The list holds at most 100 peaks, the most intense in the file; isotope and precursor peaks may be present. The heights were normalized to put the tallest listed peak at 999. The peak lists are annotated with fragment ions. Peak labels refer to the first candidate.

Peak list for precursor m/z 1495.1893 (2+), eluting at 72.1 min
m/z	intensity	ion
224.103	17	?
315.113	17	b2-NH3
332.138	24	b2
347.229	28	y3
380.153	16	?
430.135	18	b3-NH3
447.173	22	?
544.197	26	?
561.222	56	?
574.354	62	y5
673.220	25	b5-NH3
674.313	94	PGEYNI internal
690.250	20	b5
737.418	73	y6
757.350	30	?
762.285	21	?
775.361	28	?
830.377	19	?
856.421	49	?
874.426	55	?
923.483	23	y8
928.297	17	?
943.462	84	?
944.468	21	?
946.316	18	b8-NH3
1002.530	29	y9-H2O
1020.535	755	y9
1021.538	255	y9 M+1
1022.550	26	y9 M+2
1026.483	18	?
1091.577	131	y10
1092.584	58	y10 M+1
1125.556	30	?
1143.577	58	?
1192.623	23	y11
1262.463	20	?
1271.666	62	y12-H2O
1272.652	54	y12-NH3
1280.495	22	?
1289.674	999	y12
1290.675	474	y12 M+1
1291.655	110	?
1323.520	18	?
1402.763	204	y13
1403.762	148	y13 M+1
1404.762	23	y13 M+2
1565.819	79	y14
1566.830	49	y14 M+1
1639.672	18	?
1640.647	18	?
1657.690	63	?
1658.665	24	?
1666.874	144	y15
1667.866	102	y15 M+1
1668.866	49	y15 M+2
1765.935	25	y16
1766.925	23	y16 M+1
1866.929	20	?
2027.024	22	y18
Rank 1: C[+57.0215]K[+43.0058]DNEDGTC[+57.0215]TVTYLPTAPGEYNITVK (fairly confident, 90%)
Chemical formula: C126H197N33O47S2; Calculated mass: 2988.3481 Da; Precursor mass error: +5.3 ppm; Matched intensity: 82%; Bond coverage: 15 of 25; From protein: Uncharacterized protein (DPMN_118122, A0A9D4JN80); Residues: 3107-3132; Organism: Dreissena polymorpha; Residues whose order the peaks leave open: C1-K2, D3-E5, D6-T8, C9-T10, G19-E20, N22-I23, T24-K26

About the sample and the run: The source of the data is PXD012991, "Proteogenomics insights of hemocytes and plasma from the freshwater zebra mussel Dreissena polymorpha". organism=Dreissena polymorpha. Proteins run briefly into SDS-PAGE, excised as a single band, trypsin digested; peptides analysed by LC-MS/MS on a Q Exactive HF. Peptides were generated by digestion with trypsin.